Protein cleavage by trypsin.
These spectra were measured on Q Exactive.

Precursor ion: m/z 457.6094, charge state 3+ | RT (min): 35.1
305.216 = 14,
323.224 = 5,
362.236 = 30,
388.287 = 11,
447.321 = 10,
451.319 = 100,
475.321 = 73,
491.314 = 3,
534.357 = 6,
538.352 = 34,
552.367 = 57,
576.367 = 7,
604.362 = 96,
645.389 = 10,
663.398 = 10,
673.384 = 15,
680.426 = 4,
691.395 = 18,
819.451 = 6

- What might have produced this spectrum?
  (tmtpro)-GLESQTK(tmtpro)
Confidence in the match: 0.99
Other candidates: none in contention

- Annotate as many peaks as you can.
  451.32 (y1), 604.36 (b3), 475.32 (b2), 552.37 (y2), 362.24 (b1), 691.40 (b4), 673.38 (b4-H2O), 305.22 (whole tag), 663.40 (y3-NH3), 447.32 (a2), 576.37 (a3), 819.45 (b5), 534.36 (y2-H2O), 680.43 (y3)

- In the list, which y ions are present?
  y1, y2 and y3.

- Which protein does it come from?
  Complement C4-A (C4A, P0C0L4), residues 298 to 304 (shared; other genes: 1).